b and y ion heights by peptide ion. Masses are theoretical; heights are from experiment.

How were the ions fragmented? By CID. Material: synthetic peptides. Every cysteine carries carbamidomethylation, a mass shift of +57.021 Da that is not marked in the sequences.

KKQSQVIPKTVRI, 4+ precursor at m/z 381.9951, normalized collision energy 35
mz 129.090 | int 36 | label b3+++
mz 129.102 | int 36 | label b2++
mz 132.102 | int 2 | label y1
mz 158.101 | int 1 | label b4+++
mz 193.132 | int 1 | label b3++
mz 194.139 | int 2 | label y3++
mz 200.787 | int 6 | label b5+++
mz 206.143 | int 1 | label y5+++
mz 236.648 | int 5 | label b4++
mz 238.494 | int 1 | label y6+++
mz 244.663 | int 86 | label y4++
mz 257.197 | int 2 | label b2
mz 271.504 | int 1 | label b7+++
mz 276.188 | int 2 | label y7+++
mz 288.203 | int 38 | label y2
mz 300.677 | int 2 | label b5++
mz 303.855 | int 1 | label b8+++
mz 308.711 | int 3 | label y5++
mz 309.211 | int 3 | label y8+++
mz 346.554 | int 45 | label b9+++
mz 351.897 | int 2 | label y9+++
mz 357.237 | int 53 | label y6++
mz 380.236 | int 1 | label b10+++
mz 385.256 | int 1 | label b3
mz 387.271 | int 77 | label y3
mz 406.753 | int 17 | label b7++
mz 413.259 | int 2 | label b11+++
mz 413.779 | int 25 | label y7++
mz 455.279 | int 28 | label b8++
mz 463.313 | int 54 | label y8++
mz 472.288 | int 1 | label b4
mz 488.319 | int 100 | label y4
mz 519.327 | int 80 | label b9++
mz 527.343 | int 2 | label y9++
mz 570.859 | int 5 | label y10++
mz 600.346 | int 3 | label b5
mz 616.414 | int 3 | label y5
mz 619.385 | int 1 | label b11++
mz 634.888 | int 1 | label y11++
mz 697.436 | int 2 | label b12++
mz 699.415 | int 2 | label b6
mz 713.467 | int 7 | label y6
mz 812.499 | int 24 | label b7
mz 826.551 | int 1 | label y7
mz 909.552 | int 1 | label b8

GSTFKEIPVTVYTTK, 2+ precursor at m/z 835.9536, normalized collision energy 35
mz 248.160 | int 1 | label y2
mz 349.208 | int 4 | label y3
mz 382.203 | int 1 | label b7++
mz 393.177 | int 2 | label b4
mz 406.232 | int 1 | label y7++
mz 454.758 | int 1 | label y8++
mz 511.300 | int 1 | label y9++
mz 512.271 | int 13 | label y4
mz 521.272 | int 6 | label b5
mz 530.787 | int 1 | label b10++
mz 580.322 | int 1 | label b11++
mz 611.340 | int 5 | label y5
mz 639.869 | int 6 | label y11++
mz 650.314 | int 16 | label b6
mz 661.853 | int 1 | label b12++
mz 712.377 | int 8 | label b13++
mz 712.388 | int 8 | label y6
mz 713.403 | int 11 | label y12++
mz 763.398 | int 52 | label b7
mz 811.456 | int 3 | label y7
mz 860.451 | int 1 | label b8
mz 908.509 | int 100 | label y8
mz 959.520 | int 5 | label b9
mz 1021.593 | int 35 | label y9
mz 1060.567 | int 4 | label b10
mz 1150.635 | int 54 | label y10
mz 1159.636 | int 10 | label b11
mz 1278.730 | int 13 | label y11
mz 1322.699 | int 6 | label b12
mz 1423.747 | int 3 | label b13
mz 1425.799 | int 1 | label y12
mz 1524.794 | int 3 | label b14
mz 1526.846 | int 1 | label y13

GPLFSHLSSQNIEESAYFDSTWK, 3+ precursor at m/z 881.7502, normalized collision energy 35
mz 261.140 | int 1 | label y4++
mz 268.166 | int 1 | label b3
mz 320.166 | int 1 | label b6++
mz 333.192 | int 1 | label y2
mz 392.187 | int 1 | label y6++
mz 415.234 | int 2 | label b4
mz 420.224 | int 1 | label b8++
mz 434.240 | int 3 | label y3
mz 502.266 | int 1 | label b5
mz 509.237 | int 1 | label y8++
mz 521.272 | int 7 | label y4
mz 584.791 | int 2 | label b11++
mz 617.275 | int 1 | label y10++
mz 636.299 | int 9 | label y5
mz 639.325 | int 1 | label b6
mz 641.333 | int 11 | label b12++
mz 705.854 | int 5 | label b13++
mz 738.338 | int 4 | label y12++
mz 752.409 | int 8 | label b7
mz 770.376 | int 14 | label b14++
mz 783.367 | int 21 | label y6
mz 795.360 | int 8 | label y13++
mz 813.892 | int 100 | label b15++
mz 839.441 | int 10 | label b8
mz 849.410 | int 31 | label b16++
mz 859.389 | int 11 | label y14++
mz 926.473 | int 2 | label b9
mz 930.942 | int 9 | label b17++
mz 946.421 | int 39 | label y16++
mz 946.430 | int 39 | label y7
mz 1002.963 | int 3 | label y17++
mz 1004.476 | int 7 | label b18++
mz 1017.468 | int 13 | label y8
mz 1054.532 | int 10 | label b10
mz 1061.990 | int 19 | label b19++
mz 1071.492 | int 4 | label y18++
mz 1104.500 | int 19 | label y9
mz 1105.505 | int 12 | label b20++
mz 1156.029 | int 5 | label b21++
mz 1168.575 | int 3 | label b11
mz 1188.543 | int 3 | label y20++
mz 1233.542 | int 9 | label y10
mz 1245.085 | int 1 | label y21++
mz 1249.069 | int 4 | label b22++
mz 1281.659 | int 3 | label b12
mz 1293.611 | int 1 | label y22++
mz 1362.585 | int 11 | label y11
mz 1410.701 | int 1 | label b13
mz 1475.669 | int 1 | label y12
mz 1539.744 | int 1 | label b14
mz 1589.712 | int 1 | label y13
mz 1626.776 | int 1 | label b15
mz 1860.876 | int 1 | label b17

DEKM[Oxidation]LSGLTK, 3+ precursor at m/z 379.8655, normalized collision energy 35
mz 147.113 | int 5 | label y1
mz 181.126 | int 5 | label y3++
mz 187.090 | int 1 | label b3++
mz 209.637 | int 2 | label y4++
mz 245.077 | int 24 | label b2
mz 248.160 | int 7 | label y2
mz 253.153 | int 8 | label y5++
mz 260.607 | int 4 | label b4++
mz 309.695 | int 4 | label y6++
mz 317.149 | int 11 | label b5++
mz 360.665 | int 75 | label b6++
mz 361.245 | int 75 | label y3
mz 373.172 | int 2 | label b3
mz 383.212 | int 1 | label y7++
mz 389.176 | int 3 | label b7++
mz 418.266 | int 88 | label y4
mz 445.718 | int 3 | label b8++
mz 447.260 | int 100 | label y8++
mz 496.242 | int 13 | label b9++
mz 505.298 | int 37 | label y5
mz 511.781 | int 3 | label y9++
mz 520.207 | int 9 | label b4
mz 618.382 | int 3 | label y6
mz 633.291 | int 7 | label b5
mz 720.323 | int 1 | label b6
mz 765.417 | int 1 | label y7
mz 777.345 | int 1 | label b7
mz 890.429 | int 1 | label b8
mz 893.512 | int 1 | label y8

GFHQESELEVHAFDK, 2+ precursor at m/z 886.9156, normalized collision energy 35
mz 262.140 | int 2 | label y2
mz 342.156 | int 16 | label b3
mz 409.208 | int 19 | label y3
mz 423.211 | int 1 | label y7++
mz 470.215 | int 11 | label b4
mz 480.245 | int 27 | label y4
mz 529.233 | int 1 | label b9++
mz 544.275 | int 1 | label y9++
mz 578.767 | int 1 | label b10++
mz 587.791 | int 1 | label y10++
mz 599.257 | int 32 | label b5
mz 617.304 | int 39 | label y5
mz 647.297 | int 3 | label b11++
mz 682.815 | int 14 | label b12++
mz 686.289 | int 10 | label b6
mz 716.341 | int 36 | label y12++
mz 716.373 | int 36 | label y6
mz 756.349 | int 14 | label b13++
mz 784.871 | int 100 | label y13++
mz 813.863 | int 69 | label b14++
mz 815.332 | int 26 | label b7
mz 845.415 | int 40 | label y7
mz 858.405 | int 11 | label y14++
mz 928.416 | int 21 | label b8
mz 958.499 | int 35 | label y8
mz 1057.458 | int 37 | label b9
mz 1087.542 | int 21 | label y9
mz 1156.527 | int 70 | label b10
mz 1174.574 | int 56 | label y10
mz 1293.586 | int 26 | label b11
mz 1303.616 | int 53 | label y11
mz 1364.623 | int 23 | label b12
mz 1431.675 | int 30 | label y12
mz 1511.691 | int 20 | label b13

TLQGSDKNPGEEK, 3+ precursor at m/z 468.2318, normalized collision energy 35
mz 147.113 | int 1 | label y1
mz 203.103 | int 1 | label y3++
mz 215.139 | int 10 | label b2
mz 276.155 | int 2 | label y2
mz 280.140 | int 7 | label y5++
mz 337.161 | int 2 | label y6++
mz 343.198 | int 2 | label b3
mz 365.690 | int 1 | label b7++
mz 400.219 | int 1 | label b4
mz 401.209 | int 2 | label y7++
mz 405.198 | int 1 | label y3
mz 422.712 | int 4 | label b8++
mz 458.722 | int 2 | label y8++
mz 462.219 | int 7 | label y4
mz 487.251 | int 1 | label b5
mz 499.749 | int 1 | label b10++
mz 502.238 | int 2 | label y9++
mz 530.749 | int 24 | label y10++
mz 559.272 | int 10 | label y5
mz 564.270 | int 2 | label b11++
mz 594.778 | int 100 | label y11++
mz 602.278 | int 1 | label b6
mz 651.320 | int 2 | label y12++
mz 673.315 | int 2 | label y6
mz 730.373 | int 4 | label b7
mz 801.410 | int 1 | label y7
mz 844.416 | int 2 | label b8

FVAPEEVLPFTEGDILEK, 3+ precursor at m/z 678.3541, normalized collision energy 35
mz 195.123 | int 1 | label y3++
mz 247.144 | int 6 | label b2
mz 276.155 | int 3 | label y2
mz 309.179 | int 1 | label y5++
mz 318.181 | int 6 | label b3
mz 389.239 | int 4 | label y3
mz 402.211 | int 1 | label y7++
mz 415.234 | int 1 | label b4
mz 502.324 | int 9 | label y4
mz 526.269 | int 1 | label y9++
mz 544.277 | int 1 | label b5
mz 574.795 | int 100 | label y10++
mz 617.350 | int 4 | label y5
mz 631.337 | int 24 | label y11++
mz 673.319 | int 1 | label b6
mz 674.372 | int 1 | label y6
mz 745.393 | int 2 | label y13++
mz 772.388 | int 33 | label b7
mz 803.415 | int 10 | label y7
mz 809.914 | int 2 | label y14++
mz 885.472 | int 86 | label b8
mz 904.462 | int 9 | label y8
mz 982.524 | int 1 | label b9
mz 1051.531 | int 2 | label y9
mz 1129.593 | int 4 | label b10
mz 1148.583 | int 18 | label y10
mz 1230.641 | int 1 | label b11
mz 1261.667 | int 1 | label y11
mz 1359.683 | int 1 | label b12
mz 1360.736 | int 1 | label y12
mz 1416.705 | int 1 | label b13
mz 1531.731 | int 1 | label b14
mz 1644.816 | int 1 | label b15

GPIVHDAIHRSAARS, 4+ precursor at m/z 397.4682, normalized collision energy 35
mz 131.579 | int 1 | label y2++
mz 155.081 | int 4 | label b2
mz 167.098 | int 1 | label y3++
mz 246.132 | int 1 | label y5++
mz 252.650 | int 1 | label b5++
mz 262.144 | int 1 | label y7+++
mz 262.151 | int 1 | label y2
mz 268.166 | int 2 | label b3
mz 299.839 | int 1 | label y8+++
mz 310.164 | int 1 | label b6++
mz 314.171 | int 1 | label b9+++
mz 323.518 | int 4 | label y9+++
mz 333.188 | int 1 | label y3
mz 345.682 | int 2 | label b7++
mz 361.860 | int 4 | label y10+++
mz 367.234 | int 1 | label b4
mz 392.712 | int 1 | label y7++
mz 404.225 | int 1 | label y4
mz 407.546 | int 24 | label y11+++
mz 440.569 | int 48 | label y12+++
mz 449.254 | int 6 | label y8++
mz 470.754 | int 1 | label b9++
mz 478.264 | int 100 | label y13+++
mz 484.773 | int 6 | label y9++
mz 491.257 | int 1 | label y5
mz 494.608 | int 1 | label b14+++
mz 504.293 | int 1 | label b5
mz 510.615 | int 5 | label y14+++
mz 542.286 | int 19 | label y10++
mz 610.816 | int 8 | label y11++
mz 619.320 | int 1 | label b6
mz 647.358 | int 1 | label y6
mz 660.350 | int 1 | label y12++
mz 663.357 | int 1 | label b13++
mz 690.357 | int 1 | label b7
mz 803.441 | int 1 | label b8
mz 897.501 | int 1 | label y8

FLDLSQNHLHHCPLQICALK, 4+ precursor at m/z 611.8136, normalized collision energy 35
mz 246.136 | int 1 | label y4++
mz 260.197 | int 1 | label y2
mz 261.160 | int 3 | label b2
mz 331.234 | int 1 | label y3
mz 366.707 | int 1 | label y6++
mz 376.187 | int 1 | label b3
mz 402.540 | int 1 | label b10+++
mz 413.883 | int 1 | label y10+++
mz 423.249 | int 1 | label y7++
mz 448.227 | int 1 | label b11+++
mz 471.776 | int 1 | label y8++
mz 478.235 | int 1 | label b8++
mz 489.271 | int 1 | label b4
mz 491.265 | int 1 | label y4
mz 497.264 | int 1 | label y12+++
mz 501.570 | int 1 | label b12+++
mz 533.921 | int 1 | label b13+++
mz 534.777 | int 1 | label b9++
mz 542.950 | int 1 | label y13+++
mz 551.791 | int 1 | label y9++
mz 571.616 | int 2 | label b14+++
mz 576.303 | int 1 | label b5
mz 580.964 | int 1 | label y14+++
mz 603.307 | int 1 | label b10++
mz 604.349 | int 1 | label y5
mz 614.302 | int 1 | label b15+++
mz 620.320 | int 1 | label y10++
mz 623.651 | int 1 | label y15+++
mz 651.997 | int 1 | label b16+++
mz 652.661 | int 6 | label y16+++
mz 688.850 | int 1 | label y11++
mz 690.356 | int 6 | label y17+++
mz 704.361 | int 1 | label b6
mz 705.340 | int 1 | label b17+++
mz 728.698 | int 100 | label y18+++
mz 729.019 | int 100 | label b18+++
mz 732.407 | int 1 | label y6
mz 745.392 | int 1 | label y12++
mz 751.852 | int 1 | label b12++
mz 766.393 | int 7 | label y19+++
mz 766.714 | int 7 | label b19+++
mz 800.378 | int 1 | label b13++
mz 813.921 | int 1 | label y13++
mz 818.404 | int 1 | label b7
mz 845.491 | int 1 | label y7
mz 856.920 | int 1 | label b14++
mz 870.943 | int 1 | label y14++
mz 920.949 | int 1 | label b15++
mz 934.972 | int 1 | label y15++
mz 942.544 | int 1 | label y8
mz 955.463 | int 1 | label b8
mz 977.491 | int 1 | label b16++
mz 978.488 | int 1 | label y16++
mz 1057.507 | int 1 | label b17++
mz 1068.547 | int 1 | label b9
mz 1093.025 | int 1 | label b18++
mz 1102.575 | int 1 | label y9
mz 1149.086 | int 1 | label y19++
mz 1149.567 | int 1 | label b19++
mz 1205.606 | int 1 | label b10

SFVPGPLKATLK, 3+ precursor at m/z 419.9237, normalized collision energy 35
mz 147.113 | int 1 | label y1
mz 181.126 | int 1 | label y3++
mz 216.644 | int 1 | label y4++
mz 235.108 | int 18 | label b2
mz 260.197 | int 1 | label y2
mz 280.692 | int 1 | label y5++
mz 334.176 | int 8 | label b3
mz 337.234 | int 1 | label y6++
mz 361.245 | int 1 | label y3
mz 385.760 | int 1 | label y7++
mz 413.745 | int 1 | label b8++
mz 414.271 | int 1 | label y8++
mz 431.229 | int 1 | label b4
mz 432.282 | int 1 | label y4
mz 449.263 | int 1 | label b9++
mz 462.797 | int 67 | label y9++
mz 488.250 | int 1 | label b5
mz 499.787 | int 2 | label b10++
mz 512.332 | int 100 | label y10++
mz 560.377 | int 1 | label y5
mz 585.303 | int 1 | label b6
mz 585.866 | int 1 | label y11++
mz 673.461 | int 1 | label y6
mz 698.387 | int 1 | label b7
mz 770.513 | int 1 | label y7
mz 827.535 | int 1 | label y8
mz 897.519 | int 1 | label b9
mz 924.588 | int 1 | label y9
mz 998.567 | int 1 | label b10

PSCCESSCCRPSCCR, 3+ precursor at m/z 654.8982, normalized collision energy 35
mz 185.092 | int 1 | label b2
mz 248.094 | int 1 | label y3++
mz 340.136 | int 1 | label y5++
mz 345.123 | int 3 | label b3
mz 418.187 | int 2 | label y6++
mz 495.180 | int 1 | label y3
mz 498.202 | int 4 | label y7++
mz 505.153 | int 2 | label b4
mz 578.217 | int 7 | label y8++
mz 582.212 | int 3 | label y4
mz 621.733 | int 17 | label y9++
mz 634.196 | int 8 | label b5
mz 642.715 | int 8 | label b10++
mz 665.249 | int 32 | label y10++
mz 679.265 | int 9 | label y5
mz 691.241 | int 1 | label b11++
mz 721.228 | int 1 | label b6
mz 729.771 | int 27 | label y11++
mz 734.757 | int 1 | label b12++
mz 808.260 | int 1 | label b7
mz 809.786 | int 59 | label y12++
mz 835.366 | int 1 | label y6
mz 889.801 | int 100 | label y13++
mz 894.788 | int 1 | label b14++
mz 933.317 | int 94 | label y14++
mz 968.291 | int 1 | label b8
mz 995.397 | int 1 | label y7
mz 1128.321 | int 1 | label b9
mz 1155.427 | int 1 | label y8
mz 1284.422 | int 1 | label b10

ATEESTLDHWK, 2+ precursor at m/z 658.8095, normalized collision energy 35
mz 302.135 | int 4 | label b3
mz 333.192 | int 35 | label y2
mz 349.685 | int 1 | label y5++
mz 400.208 | int 1 | label y6++
mz 431.177 | int 12 | label b4
mz 443.725 | int 5 | label y7++
mz 470.251 | int 36 | label y3
mz 492.717 | int 1 | label b9++
mz 508.246 | int 11 | label y8++
mz 518.209 | int 4 | label b5
mz 572.767 | int 69 | label y9++
mz 585.278 | int 58 | label y4
mz 619.257 | int 15 | label b6
mz 623.291 | int 35 | label y10++
mz 698.362 | int 38 | label y5
mz 732.341 | int 5 | label b7
mz 799.410 | int 54 | label y6
mz 847.368 | int 10 | label b8
mz 886.442 | int 100 | label y7
mz 984.427 | int 43 | label b9
mz 1015.484 | int 55 | label y8
mz 1144.527 | int 32 | label y9
mz 1170.506 | int 23 | label b10
mz 1245.575 | int 1 | label y10